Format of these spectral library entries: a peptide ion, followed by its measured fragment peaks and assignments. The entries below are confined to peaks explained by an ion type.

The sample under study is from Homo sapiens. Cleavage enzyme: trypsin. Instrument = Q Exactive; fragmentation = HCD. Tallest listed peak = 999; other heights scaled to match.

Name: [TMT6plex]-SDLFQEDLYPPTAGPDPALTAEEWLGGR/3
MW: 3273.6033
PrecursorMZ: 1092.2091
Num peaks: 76
120.081 73 Imm-F
136.076 144 Imm-Y
141.102 25 PA-CO internal
155.082 21 GP internal
158.093 21 y(1)-NH3
159.091 31 Imm-W
167.118 25 PP-CO internal
169.097 57 PA internal
171.113 24 LG internal
173.092 20 TA internal
175.119 39 y(1)
181.097 47 PT-H2O internal
195.113 45 PP internal
199.108 28 PT internal
213.087 53 PD internal
227.066 22 ED-H2O internal
230.170 61 intact tag
232.140 25 y(2)
245.077 24 ED internal
252.134 74 PTA-H2O internal
258.109 20 QE internal
270.108 56 GPD internal
270.144 24 PTA internal
272.135 25 y(3)-NH3
276.133 24 FQ internal
278.150 77 PPT-H2O internal
282.181 40 PAL internal
289.162 92 y(3)
296.161 115 PPT internal
317.203 43 b(1)
327.166 27 PTAG internal
341.146 30 AGPD internal
355.125 23 QED-H2O internal
367.197 108 PPTA internal
373.135 37 QED internal
381.178 17 PDPA internal
402.246 50 y(4)
424.219 56 PPTAG internal
432.229 318 b(2)
517.319 22 a(3)
539.247 53 PTAGPD internal
545.313 341 b(3)
588.326 141 y(5)
664.387 52 a(4)
692.382 324 b(4)
717.368 94 y(6)
792.446 33 a(5)
820.442 194 b(5)
846.409 52 y(7)
917.447 90 y(8)
919.457 26 y(18) 2+
921.487 31 a(6)
949.484 113 b(6)
967.984 174 y(19) 2+
968.485 228 y(19) 2+ iso1
1018.496 155 y(9)
1046.499 41 b(7)-H2O
1047.489 39 b(7)-NH3
1064.510 999 b(7)
1131.580 91 y(10)
1149.600 73 a(8)
1160.576 19 b(8)-NH3
1177.594 420 b(8)
1202.616 39 y(11)
1281.658 29 y(12)-H2O
1282.654 32 y(12)-NH3
1299.669 862 y(12)
1312.660 100 a(9)
1340.657 199 b(9)
1414.692 21 y(13)
1511.749 98 y(14)
1568.770 136 y(15)
1639.809 52 y(16)
1740.849 28 y(17)
1837.910 34 y(18)
1934.957 53 y(19)
Posterior probability: 0.99

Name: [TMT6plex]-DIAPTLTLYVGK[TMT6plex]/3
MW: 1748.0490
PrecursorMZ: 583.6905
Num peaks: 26
136.076 246 Imm-Y
171.113 15 PT-CO internal
181.097 45 PT-H2O internal
187.144 52 TL-CO internal
197.128 88 TL-H2O internal
199.107 16 PT internal
215.139 48 TL internal
230.170 259 intact tag
345.197 148 b(1)
376.276 264 y(1)
430.286 70 a(2)
433.297 976 y(2)
458.281 231 b(2)
501.324 23 a(3)
529.318 999 b(3)
532.366 531 y(3)
695.429 325 y(4)
699.423 85 a(5)
709.407 207 b(5)-H2O
727.419 414 b(5)
808.513 62 y(5)
812.507 25 a(6)
840.502 127 b(6)
923.540 348 b(7)-H2O
941.552 147 b(7)
1036.626 17 b(8)-H2O
Posterior probability: 0.99

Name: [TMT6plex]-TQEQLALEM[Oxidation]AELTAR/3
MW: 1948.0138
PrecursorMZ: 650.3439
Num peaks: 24
158.093 72 y(1)-NH3
165.102 48 y(3)-H2O 2+
175.119 440 y(1)
230.170 833 intact tag
246.157 41 y(2)
314.172 35 ALE internal
329.194 32 y(3)-H2O
331.217 221 b(1)
347.204 67 y(3)
459.277 416 b(2)
460.287 284 y(4)
588.319 563 b(3)
660.369 329 y(6)
688.384 173 a(4)
716.378 999 b(4)
743.405 373 y(7)-CH4SO
801.468 50 a(5)
807.403 119 y(7)
829.461 429 b(5)
872.445 423 y(8)-CH4SO
900.499 460 b(6)
936.448 63 y(8)
985.531 336 y(9)-CH4SO
1056.568 130 y(10)-CH4SO
Posterior probability: 0.99

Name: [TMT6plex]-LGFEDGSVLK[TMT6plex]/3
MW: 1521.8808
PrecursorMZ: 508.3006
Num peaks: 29
120.081 89 Imm-F
145.061 17 GS internal
227.066 40 ED-H2O internal
230.170 289 intact tag
245.077 24 ED internal
245.183 13 y(2) 2+
315.259 63 a(1)
343.254 125 b(1)
359.249 20 y(1)-NH3
376.275 731 y(1)
400.275 260 b(2)
489.359 999 y(2)
519.349 153 a(3)
547.344 370 b(3)
588.428 108 y(3)
648.392 77 a(4)
675.460 22 y(4)
676.386 251 b(4)
732.480 12 y(5)
773.404 14 b(5)-H2O
791.413 248 b(5)
830.426 12 b(6)-H2O
848.435 170 b(6)
907.472 146 a(7)
917.457 288 b(7)-H2O
935.466 156 b(7)
1006.543 22 a(8)
1016.523 12 b(8)-H2O
1034.537 14 b(8)
Posterior probability: 0.99

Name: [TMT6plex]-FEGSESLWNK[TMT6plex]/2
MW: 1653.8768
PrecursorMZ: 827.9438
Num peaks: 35
120.081 48 Imm-F
159.091 45 Imm-W
199.070 14 SE-H2O internal
201.124 11 SL internal
217.081 12 SE internal
230.170 999 intact tag
349.244 123 a(1)
376.275 295 y(1)
377.238 174 b(1)
473.292 52 y(2)-NH3
478.288 89 a(2)
490.319 224 y(2)
506.281 179 b(2)
563.301 66 b(3)
622.341 61 a(4)
650.335 86 b(4)
659.369 15 y(3)-NH3
676.398 215 y(3)
751.380 85 a(5)
779.377 182 b(5)
789.481 66 y(4)
818.940 21 parent-H2O 2+
838.414 58 a(6)
848.399 58 b(6)-H2O
866.410 216 b(6)
876.512 106 y(5)
951.498 80 a(7)
961.482 71 b(7)-H2O
979.494 185 b(7)
1005.560 16 y(6)
1092.587 37 y(7)
1137.575 37 a(8)
1149.604 92 y(8)
1165.571 91 b(8)
1278.653 63 y(9)
Posterior probability: 0.99

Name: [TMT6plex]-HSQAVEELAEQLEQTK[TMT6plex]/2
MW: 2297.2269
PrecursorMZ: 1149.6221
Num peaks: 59
216.099 13 SQ internal
230.170 999 intact tag
258.109 18 EQ internal
287.135 17 SQA internal
329.146 15 AEQ internal
339.234 225 a(1)
354.167 11 EEL-H2O internal
367.230 524 b(1)
372.177 13 EEL internal
376.276 373 y(1)
426.268 72 a(2)
436.250 47 b(2)-H2O
454.262 244 b(2)
459.312 14 y(2)-H2O
477.324 351 y(2)
554.326 87 a(3)
562.302 21 b(8) 2+
564.309 103 b(3)-H2O
582.321 392 b(3)
587.372 39 y(3)-H2O
588.358 92 y(3)-NH3
597.825 17 b(9) 2+
605.383 308 y(3)
625.362 133 a(4)
653.358 451 b(4)
662.343 14 b(10) 2+
716.412 50 y(4)-H2O
724.432 82 a(5)
734.424 281 y(4)
752.426 330 b(5)
847.509 176 y(5)
853.474 55 a(6)
881.470 267 b(6)
958.536 78 y(6)-NH3
975.568 151 y(6)
982.519 51 a(7)
992.503 18 b(7)-H2O
1010.512 407 b(7)
1086.601 27 y(7)-H2O
1095.607 43 a(8)
1104.612 165 y(7)
1123.595 207 b(8)
1140.617 101 parent-H2O 2+
1141.116 243 parent-NH3 2+
1175.648 225 y(8)
1194.633 155 b(9)
1288.732 149 y(9)
1323.678 203 b(10)
1417.777 126 y(10)
1451.736 147 b(11)
1546.819 195 y(11)
1564.820 65 b(12)
1645.886 104 y(12)
1693.854 74 b(13)
1716.921 59 y(13)
1821.925 48 b(14)
1827.964 20 y(14)-NH3
1844.973 24 y(14)
1932.008 135 y(15)
Posterior probability: 0.99